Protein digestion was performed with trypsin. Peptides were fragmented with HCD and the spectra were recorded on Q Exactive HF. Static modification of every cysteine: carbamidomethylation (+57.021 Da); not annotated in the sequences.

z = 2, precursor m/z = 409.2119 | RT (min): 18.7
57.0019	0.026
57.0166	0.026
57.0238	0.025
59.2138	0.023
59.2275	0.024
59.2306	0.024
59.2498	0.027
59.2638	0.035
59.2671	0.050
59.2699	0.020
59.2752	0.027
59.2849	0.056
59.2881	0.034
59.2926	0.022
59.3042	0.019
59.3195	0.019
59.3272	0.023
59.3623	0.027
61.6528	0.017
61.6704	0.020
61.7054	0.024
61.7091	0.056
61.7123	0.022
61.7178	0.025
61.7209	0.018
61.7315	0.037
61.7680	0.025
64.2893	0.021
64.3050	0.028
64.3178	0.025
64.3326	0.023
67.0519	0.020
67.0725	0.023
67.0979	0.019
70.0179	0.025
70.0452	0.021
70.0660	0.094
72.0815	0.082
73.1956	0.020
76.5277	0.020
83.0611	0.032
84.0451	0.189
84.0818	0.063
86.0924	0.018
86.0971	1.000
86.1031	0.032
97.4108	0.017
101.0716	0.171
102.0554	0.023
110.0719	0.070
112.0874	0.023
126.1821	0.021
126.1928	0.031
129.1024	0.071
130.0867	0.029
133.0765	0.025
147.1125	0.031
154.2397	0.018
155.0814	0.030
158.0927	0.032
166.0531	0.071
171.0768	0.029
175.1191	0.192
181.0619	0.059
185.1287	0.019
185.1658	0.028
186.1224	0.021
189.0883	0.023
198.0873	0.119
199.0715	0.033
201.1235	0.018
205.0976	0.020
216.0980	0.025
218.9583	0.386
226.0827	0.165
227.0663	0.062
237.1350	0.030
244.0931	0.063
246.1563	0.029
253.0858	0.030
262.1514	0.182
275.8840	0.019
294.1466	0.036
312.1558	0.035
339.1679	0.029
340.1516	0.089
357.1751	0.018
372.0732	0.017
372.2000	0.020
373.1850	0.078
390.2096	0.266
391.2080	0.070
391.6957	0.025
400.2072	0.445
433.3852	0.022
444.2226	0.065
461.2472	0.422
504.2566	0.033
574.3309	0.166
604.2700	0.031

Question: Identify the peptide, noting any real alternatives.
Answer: {"QDLAQSR": 0.99}

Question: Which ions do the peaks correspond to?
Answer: 86.10 immonium L/I | 400.21 p-H2O++ | 461.25 y4 | 390.21 y3 | 175.12 y1 | 84.05 immonium Q-NH3 | 262.15 y2 | 101.07 a1 | 574.33 y5 | 226.08 b2-H2O | 340.15 b3-NH3 | 373.19 y3-NH3 | 444.22 y4-NH3 | 244.09 b2 | 227.07 b2-NH3 | 158.09 y1-NH3 | 339.17 b3-H2O | 216.10 a2 | 112.09 immonium R-NH3 | 372.20 y3-H2O | 185.13 int LA | 357.18 b3